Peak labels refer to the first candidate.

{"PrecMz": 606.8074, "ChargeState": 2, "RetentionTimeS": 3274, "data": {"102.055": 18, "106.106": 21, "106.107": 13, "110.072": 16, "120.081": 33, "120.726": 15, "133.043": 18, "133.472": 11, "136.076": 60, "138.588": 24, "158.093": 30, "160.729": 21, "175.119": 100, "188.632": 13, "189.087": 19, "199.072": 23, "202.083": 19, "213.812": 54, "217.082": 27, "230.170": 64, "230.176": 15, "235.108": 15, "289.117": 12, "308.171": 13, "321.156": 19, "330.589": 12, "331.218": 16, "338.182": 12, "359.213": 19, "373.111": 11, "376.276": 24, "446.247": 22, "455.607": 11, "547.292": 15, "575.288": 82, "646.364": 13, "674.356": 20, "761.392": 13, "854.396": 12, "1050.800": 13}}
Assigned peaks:
* 175.119 = y1
* 338.182 = y2
* 854.396 = y7
* 359.213 = b1
* 446.247 = b2
* 575.288 = b3
* 674.356 = b4
* 761.392 = b5
* 158.093 = y1-NH3
* 321.156 = y2-NH3
* 331.218 = a1
* 547.292 = a3
* 646.364 = a4
* 189.087 = internal SE-CO
* 199.072 = internal SE-H2O
* 202.083 = internal SN
* 217.082 = internal SE
* 102.055 = immonium E
* 136.076 = immonium Y
* 230.170 = intact tag
Peptide candidates:
#1 [TMT6plex]-ESEVSNYR [0.99]
Mods: a TMT 6/10/11-plex tag on the N-terminus
Molecular formula: C48[13C]4H82N13[15N]O19
Calculated mass: 1211.5985 Da

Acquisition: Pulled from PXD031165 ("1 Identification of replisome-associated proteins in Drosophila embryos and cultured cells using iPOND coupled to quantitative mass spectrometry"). Sampled organism(s): Drosophila melanogaster. Sample details: material: whole embryos; time: 3-5 h after egg laying (post-MZT); extract: iPOND streptavidin pull-down of EdU-labelled nascent chromatin; multiplexed conditions: EdU pulse and thymidine chase replicates. Enzyme: trypsin. MS/MS fragmentation: HCD.